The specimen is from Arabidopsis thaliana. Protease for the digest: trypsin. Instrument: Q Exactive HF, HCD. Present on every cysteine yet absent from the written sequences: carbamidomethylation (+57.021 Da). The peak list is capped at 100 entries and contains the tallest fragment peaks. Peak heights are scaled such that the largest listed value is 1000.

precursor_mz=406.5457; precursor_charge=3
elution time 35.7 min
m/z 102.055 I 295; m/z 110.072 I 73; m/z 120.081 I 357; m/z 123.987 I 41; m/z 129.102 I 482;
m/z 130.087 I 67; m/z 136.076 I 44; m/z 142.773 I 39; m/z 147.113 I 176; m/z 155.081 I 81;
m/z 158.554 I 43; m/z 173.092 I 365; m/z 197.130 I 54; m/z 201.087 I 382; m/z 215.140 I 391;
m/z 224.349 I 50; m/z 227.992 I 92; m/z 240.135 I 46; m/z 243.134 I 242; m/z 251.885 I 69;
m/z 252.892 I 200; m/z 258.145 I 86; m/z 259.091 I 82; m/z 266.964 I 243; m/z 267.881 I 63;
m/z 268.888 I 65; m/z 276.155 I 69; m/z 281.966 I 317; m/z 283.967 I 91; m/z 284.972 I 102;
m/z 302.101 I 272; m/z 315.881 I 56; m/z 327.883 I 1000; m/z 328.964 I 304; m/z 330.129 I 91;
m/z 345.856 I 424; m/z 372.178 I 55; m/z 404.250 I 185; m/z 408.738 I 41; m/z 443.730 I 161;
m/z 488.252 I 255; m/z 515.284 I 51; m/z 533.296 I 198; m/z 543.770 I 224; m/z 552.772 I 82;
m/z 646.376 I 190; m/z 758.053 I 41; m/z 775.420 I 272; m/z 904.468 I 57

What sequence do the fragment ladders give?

Charge 3+ and m/z 406.5457 put the neutral mass of the precursor at 1216.615 Da.

The y ladder begins at 19.018 (water plus a proton) and is read from the C-terminus:
y1 147.113: +128.095 = K
y2 276.155: +129.042 = E
y3 404.250: +128.095 = K
y4 533.296: +129.046 = E
y5 646.376: +113.080 = L/I
y6 775.420: +129.044 = E
y7 904.468: +129.048 = E
From the end of the y ladder to the whole peptide (MH+): 313.15 = unidentified residues

Sequence with mass gaps: [313.15]EELEKEK. Read L as L or I.

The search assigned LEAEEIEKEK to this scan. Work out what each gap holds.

Gap 313.15 -> LEA (313.164)
Its calculated mass is 1216.619 Da, and the precursor gives 1216.615.

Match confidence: 0.99
Labelled peaks:
* 102.055 = imm. E
* 129.102 = y1-H2O
* 130.087 = y1-NH3
* 147.113 = y1
* 215.140 = a2
* 243.134 = b2
* 258.145 = y2-H2O
* 276.155 = y2
* 330.129 = EAE internal
* 372.178 = EEI internal
* 404.250 = y3
* 443.730 = y7-H2O^2+
* 488.252 = y8^2+
* 515.284 = y4-H2O
* 533.296 = y4
* 543.770 = y9-H2O^2+
* 552.772 = y9^2+
* 646.376 = y5
* 775.420 = y6
* 904.468 = y7